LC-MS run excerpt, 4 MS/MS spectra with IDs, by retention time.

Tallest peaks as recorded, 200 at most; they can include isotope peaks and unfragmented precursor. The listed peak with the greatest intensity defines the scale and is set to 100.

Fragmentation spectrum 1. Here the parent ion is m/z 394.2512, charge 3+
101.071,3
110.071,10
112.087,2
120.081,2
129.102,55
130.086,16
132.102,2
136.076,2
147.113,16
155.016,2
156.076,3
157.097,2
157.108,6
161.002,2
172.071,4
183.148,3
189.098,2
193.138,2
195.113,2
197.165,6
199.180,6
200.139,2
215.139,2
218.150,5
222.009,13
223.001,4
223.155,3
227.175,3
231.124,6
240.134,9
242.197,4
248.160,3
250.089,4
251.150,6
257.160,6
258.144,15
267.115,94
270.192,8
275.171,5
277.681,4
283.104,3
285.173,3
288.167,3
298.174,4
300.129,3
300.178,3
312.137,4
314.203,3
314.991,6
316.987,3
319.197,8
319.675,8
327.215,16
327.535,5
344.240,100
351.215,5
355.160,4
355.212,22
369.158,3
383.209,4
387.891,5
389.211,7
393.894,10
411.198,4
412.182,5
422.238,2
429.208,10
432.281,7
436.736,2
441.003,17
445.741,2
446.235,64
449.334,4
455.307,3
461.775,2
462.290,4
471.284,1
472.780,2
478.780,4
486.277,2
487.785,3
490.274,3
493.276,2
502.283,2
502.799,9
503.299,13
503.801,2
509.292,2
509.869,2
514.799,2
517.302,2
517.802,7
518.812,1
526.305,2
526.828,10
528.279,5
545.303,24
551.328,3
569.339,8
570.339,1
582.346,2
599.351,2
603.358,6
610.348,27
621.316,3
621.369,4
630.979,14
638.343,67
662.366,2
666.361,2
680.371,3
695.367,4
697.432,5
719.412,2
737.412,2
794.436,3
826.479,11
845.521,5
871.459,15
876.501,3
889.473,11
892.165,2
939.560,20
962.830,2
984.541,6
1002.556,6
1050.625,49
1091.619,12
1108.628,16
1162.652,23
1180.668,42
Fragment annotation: 110.071 = imm. H; 129.102 = y1-H2O; 130.086 = y1-NH3; 147.113 = y1; 200.139 = y2-H2O; 218.150 = y2; 285.173 = y5++; 319.197 = y3; 432.281 = y4; 461.775 = y8-NH3++; 526.828 = y9++; 551.328 = y5-H2O; 569.339 = y5; 570.339 = y5 13C; 697.432 = y6; 826.479 = y7; 845.521 = b7-NH3; 939.560 = y8
Candidate: KLLEKHITAK - strong
Intensity explained: 16% | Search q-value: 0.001 | Organism: Homo sapiens | Measured neutral mass: 1179.732 Da | Order not shown by the fragments: none

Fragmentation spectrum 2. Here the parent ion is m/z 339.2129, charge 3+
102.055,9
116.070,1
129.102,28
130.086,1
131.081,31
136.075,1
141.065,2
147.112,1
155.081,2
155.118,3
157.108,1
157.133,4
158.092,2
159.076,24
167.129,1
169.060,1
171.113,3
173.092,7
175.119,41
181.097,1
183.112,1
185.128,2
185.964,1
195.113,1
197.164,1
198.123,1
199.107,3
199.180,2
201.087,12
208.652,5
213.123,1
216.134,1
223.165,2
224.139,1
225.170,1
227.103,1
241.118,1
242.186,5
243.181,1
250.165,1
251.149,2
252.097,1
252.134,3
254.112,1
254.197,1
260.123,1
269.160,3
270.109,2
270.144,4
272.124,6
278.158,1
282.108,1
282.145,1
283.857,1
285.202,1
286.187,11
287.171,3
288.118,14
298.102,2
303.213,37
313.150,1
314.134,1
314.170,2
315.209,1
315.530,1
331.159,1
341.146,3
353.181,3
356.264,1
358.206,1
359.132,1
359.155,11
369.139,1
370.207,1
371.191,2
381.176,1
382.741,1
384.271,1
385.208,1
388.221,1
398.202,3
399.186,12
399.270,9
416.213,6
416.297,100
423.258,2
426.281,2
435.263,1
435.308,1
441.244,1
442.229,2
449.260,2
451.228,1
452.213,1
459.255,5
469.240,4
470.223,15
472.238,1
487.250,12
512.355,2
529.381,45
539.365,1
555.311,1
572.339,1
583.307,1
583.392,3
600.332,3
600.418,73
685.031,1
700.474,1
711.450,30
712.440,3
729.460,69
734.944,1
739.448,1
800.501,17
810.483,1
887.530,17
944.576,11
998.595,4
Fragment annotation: 102.055 = imm. E; 131.081 = SA-CO internal; 141.065 = SA-H2O internal; 157.108 = y1-H2O; 157.133 = AI-CO internal; 158.092 = y1-NH3; 159.076 = SA internal; 173.092 = AE-CO internal; 175.119 = y1; 185.128 = AI internal; 198.123 = b2-H2O; 199.107 = b2-NH3; 201.087 = AE internal; 208.652 = y3++; 216.134 = b2; 242.186 = LK internal; 254.112 = AEA-H2O internal; 269.160 = b3-H2O; 270.109 = SAE-H2O internal; 270.144 = b3-NH3; 272.124 = AEA internal; 285.202 = y2-H2O; 286.187 = y2-NH3; 287.171 = b3; 288.118 = SAE internal; 303.213 = y2; 314.170 = EAI internal; 359.155 = SAEA internal; 385.208 = AEAI internal; 388.221 = a4; 398.202 = b4-H2O; 399.186 = b4-NH3; 399.270 = y3-NH3; 416.213 = b4; 416.297 = y3; 435.263 = y8-H2O++; 459.255 = a5; 469.240 = b5-H2O; 470.223 = b5-NH3; 487.250 = b5; 512.355 = y4-NH3; 529.381 = y4; 572.339 = a6; 583.307 = b6-NH3; 583.392 = y5-NH3; 600.332 = b6; 600.418 = y5; 711.450 = y6-H2O; 712.440 = y6-NH3; 729.460 = y6; 800.501 = y7; 887.530 = y8
Candidate: KSAEAILKR - very strong
Intensity explained: 85% | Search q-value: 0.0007 | Organism: Homo sapiens | Measured neutral mass: 1014.617 Da | Order not shown by the fragments: none

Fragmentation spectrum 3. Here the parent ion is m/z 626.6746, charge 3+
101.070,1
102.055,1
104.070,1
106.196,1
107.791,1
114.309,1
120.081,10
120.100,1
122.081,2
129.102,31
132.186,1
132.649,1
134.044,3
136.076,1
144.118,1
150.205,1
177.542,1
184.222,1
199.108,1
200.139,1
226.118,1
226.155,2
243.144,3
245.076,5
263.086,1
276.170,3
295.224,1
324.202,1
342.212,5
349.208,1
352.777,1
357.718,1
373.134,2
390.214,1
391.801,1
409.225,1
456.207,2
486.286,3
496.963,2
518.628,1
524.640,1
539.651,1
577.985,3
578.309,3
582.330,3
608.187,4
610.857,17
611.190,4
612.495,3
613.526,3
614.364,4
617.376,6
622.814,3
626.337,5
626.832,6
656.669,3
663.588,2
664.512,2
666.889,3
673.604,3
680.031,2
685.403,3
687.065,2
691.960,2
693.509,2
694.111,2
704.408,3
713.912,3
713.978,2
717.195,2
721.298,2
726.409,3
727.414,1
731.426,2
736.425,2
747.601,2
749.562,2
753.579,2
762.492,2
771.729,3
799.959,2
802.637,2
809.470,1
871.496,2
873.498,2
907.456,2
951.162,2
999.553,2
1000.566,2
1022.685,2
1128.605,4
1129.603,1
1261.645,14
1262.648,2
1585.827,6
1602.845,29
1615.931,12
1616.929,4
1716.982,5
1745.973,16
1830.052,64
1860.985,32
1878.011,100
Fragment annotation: 101.070 = imm. Q; 102.055 = imm. E; 120.081 = imm. F; 134.044 = y1; 245.076 = y2-H2O; 263.086 = y2; 276.170 = b2; 342.212 = NKV internal; 349.208 = b6-NH3++; 357.718 = b6++; 373.134 = y3-H2O; 390.214 = b3; 486.286 = b8++; 614.364 = b10++; 617.376 = b5; 622.814 = y10-NH3++; 799.959 = b13-NH3++; 907.456 = y7; 1261.645 = y10; 1262.648 = y10 13C; 1585.827 = y13-NH3; 1602.845 = y13; 1615.931 = b13; 1616.929 = b13 13C; 1878.011 = prec
Candidate: FKNKVPEKQKLFQED - very strong
Intensity explained: 42% | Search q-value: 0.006 | Measured neutral mass: 1877.002 Da | Order not shown by the fragments: F1-K2, K4-V5, E7-K8, Q9-K10, L11-Q13

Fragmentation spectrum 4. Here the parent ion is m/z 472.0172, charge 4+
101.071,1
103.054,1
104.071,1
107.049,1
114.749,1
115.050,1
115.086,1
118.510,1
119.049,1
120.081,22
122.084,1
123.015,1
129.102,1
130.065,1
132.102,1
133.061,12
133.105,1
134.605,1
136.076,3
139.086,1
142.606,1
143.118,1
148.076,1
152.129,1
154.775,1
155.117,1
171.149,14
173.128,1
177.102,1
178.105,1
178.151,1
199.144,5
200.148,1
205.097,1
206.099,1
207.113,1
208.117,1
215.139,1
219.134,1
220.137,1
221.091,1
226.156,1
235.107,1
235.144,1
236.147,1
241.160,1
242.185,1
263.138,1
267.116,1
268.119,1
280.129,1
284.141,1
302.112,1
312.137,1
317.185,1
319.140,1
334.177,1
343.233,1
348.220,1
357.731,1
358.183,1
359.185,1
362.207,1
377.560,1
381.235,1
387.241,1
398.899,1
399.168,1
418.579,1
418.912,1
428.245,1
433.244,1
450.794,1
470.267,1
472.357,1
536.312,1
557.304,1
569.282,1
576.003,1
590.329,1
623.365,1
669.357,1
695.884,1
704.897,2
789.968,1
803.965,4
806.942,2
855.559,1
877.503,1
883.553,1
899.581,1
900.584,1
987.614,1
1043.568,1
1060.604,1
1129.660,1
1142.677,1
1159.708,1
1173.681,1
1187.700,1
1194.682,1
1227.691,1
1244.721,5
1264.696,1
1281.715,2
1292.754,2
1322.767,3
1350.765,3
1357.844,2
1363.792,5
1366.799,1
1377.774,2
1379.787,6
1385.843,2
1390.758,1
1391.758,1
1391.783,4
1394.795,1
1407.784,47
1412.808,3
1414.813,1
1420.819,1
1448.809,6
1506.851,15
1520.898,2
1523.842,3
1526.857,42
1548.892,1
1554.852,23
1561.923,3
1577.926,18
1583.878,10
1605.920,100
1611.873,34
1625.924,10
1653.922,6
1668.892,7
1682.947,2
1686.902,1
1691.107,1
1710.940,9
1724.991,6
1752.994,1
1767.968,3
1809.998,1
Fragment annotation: 101.071 = imm. Q; 115.050 = y2-H2O; 120.081 = imm. F; 133.061 = y2; 136.076 = imm. Y; 171.149 = a2; 199.144 = b2; 200.148 = b2 13C; 280.129 = y3; 319.140 = y4-H2O; 334.177 = VYA internal; 362.207 = b3; 433.244 = b4; 1357.844 = a12; 1385.843 = b12; 1520.898 = a13; 1523.842 = y14; 1548.892 = b13; 1577.926 = a14; 1605.920 = b14; 1668.892 = y15-H2O; 1686.902 = y15; 1724.991 = a15; 1752.994 = b15; 1767.968 = y16-H2O; 1809.998 = b16
Candidate: VVYALKRQGRTLYGFGG - strong
Intensity explained: 42% | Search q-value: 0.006 | Organism: Homo sapiens | Measured neutral mass: 1884.040 Da | Order not shown by the fragments: L5-L12

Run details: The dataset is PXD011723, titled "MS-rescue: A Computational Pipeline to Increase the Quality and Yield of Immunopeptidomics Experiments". This sample is of Homo sapiens origin. Sample conditions: strain: Jurkat; material: cells; health: T-cell acute lymphoblastic leukemia; treatment: lysis with sodium deoxycholate; dose: 0.25% (w/v); extract: HLA class I immunoprecipitation (W6/32); fraction: pooled odd fractions. Data were acquired on peptides that had not been treated with a protease. Mass spectrometer used: Orbitrap Fusion Lumos.